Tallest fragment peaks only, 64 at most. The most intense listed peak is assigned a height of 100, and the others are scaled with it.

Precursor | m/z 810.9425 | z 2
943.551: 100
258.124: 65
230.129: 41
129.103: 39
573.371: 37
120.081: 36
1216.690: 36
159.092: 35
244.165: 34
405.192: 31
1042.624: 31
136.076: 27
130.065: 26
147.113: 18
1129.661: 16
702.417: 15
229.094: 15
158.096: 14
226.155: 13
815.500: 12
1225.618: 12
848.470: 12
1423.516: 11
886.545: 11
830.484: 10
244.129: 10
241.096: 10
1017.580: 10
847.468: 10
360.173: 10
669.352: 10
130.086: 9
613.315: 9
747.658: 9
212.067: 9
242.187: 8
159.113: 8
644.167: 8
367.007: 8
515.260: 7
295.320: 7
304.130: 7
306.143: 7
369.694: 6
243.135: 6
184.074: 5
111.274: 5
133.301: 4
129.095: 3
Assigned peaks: 147.113 (y1 +K), 573.371 (y5), 702.417 (y6 +E), 815.500 (y7 +L), 886.545 (y8 +A), 943.551 (y9 +G), 1042.624 (y10 +V), 1129.661 (y11 +S), 1216.690 (y12 +S), 258.124 (b2 +WA), 405.192 (b3 +F), 129.103 (y1-H2O), 130.086 (y1-NH3), 230.129 (a2), 242.187 (internal LK), 243.135 (internal LE), 244.129 (internal SVG), 306.143 (internal AFS), 120.081 (F immonium), 159.092 (W immonium)
Putative peptide: WAFSSVGALEGQLKK - 99%
Formula: C75H117N19O21
Calculated mass: 1619.8671 Da
Mass error: +2.0 ppm
Cleavages seen: 10 of 14
Protein's organism: Homo sapiens
Measured neutral mass: 1619.870 Da

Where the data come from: Sample organism: Homo sapiens. Fragmentation technique: HCD.